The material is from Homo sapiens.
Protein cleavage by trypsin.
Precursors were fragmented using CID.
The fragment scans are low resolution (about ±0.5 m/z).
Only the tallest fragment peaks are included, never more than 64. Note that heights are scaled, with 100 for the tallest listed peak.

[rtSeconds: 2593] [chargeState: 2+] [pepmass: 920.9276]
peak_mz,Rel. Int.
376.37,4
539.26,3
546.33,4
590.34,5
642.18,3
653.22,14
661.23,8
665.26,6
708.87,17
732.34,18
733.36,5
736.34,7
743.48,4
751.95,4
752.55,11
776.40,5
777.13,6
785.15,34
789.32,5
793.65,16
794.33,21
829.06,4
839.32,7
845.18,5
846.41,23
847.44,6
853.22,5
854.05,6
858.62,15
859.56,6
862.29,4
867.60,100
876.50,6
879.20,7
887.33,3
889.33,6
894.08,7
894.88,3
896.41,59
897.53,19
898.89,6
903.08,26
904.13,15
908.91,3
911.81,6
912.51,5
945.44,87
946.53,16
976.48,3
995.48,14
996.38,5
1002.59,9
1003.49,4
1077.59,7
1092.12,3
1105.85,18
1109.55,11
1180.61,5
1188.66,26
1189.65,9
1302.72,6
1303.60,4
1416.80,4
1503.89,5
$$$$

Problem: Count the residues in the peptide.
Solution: 15 residues.

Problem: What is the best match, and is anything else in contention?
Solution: [TMT6plex]-DMNAANVGWNNSTFA [0.99]

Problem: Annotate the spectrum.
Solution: 539.26 (y5); 590.34 (b3); 653.22 (y6); 661.23 (b4); 732.34 (b5); 733.36 (b5 isotope); 839.32 (y7); 846.41 (b6); 847.44 (b6 isotope); 896.41 (y8); 897.53 (y8 isotope); 945.44 (b7); 946.53 (b7 isotope); 995.48 (y9); 996.38 (y9 isotope); 1002.59 (b8); 1003.49 (b8 isotope); 1109.55 (y10); 1180.61 (y11); 1188.66 (b9); 1189.65 (b9 isotope); 1302.72 (b10); 1303.60 (b10 isotope); 1416.80 (b11)

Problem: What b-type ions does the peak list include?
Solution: b3, b4, b5, b6, b7, b8, b9, b10 and b11.

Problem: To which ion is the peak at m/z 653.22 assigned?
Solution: That's y6 at m/z 653.22, in other words the last 6 residues (NNSTFA), charge 1+.

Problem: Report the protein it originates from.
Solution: Macrophage migration inhibitory factor (MIF, P14174), residues 101 to 115.

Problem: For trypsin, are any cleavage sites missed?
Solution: It has none.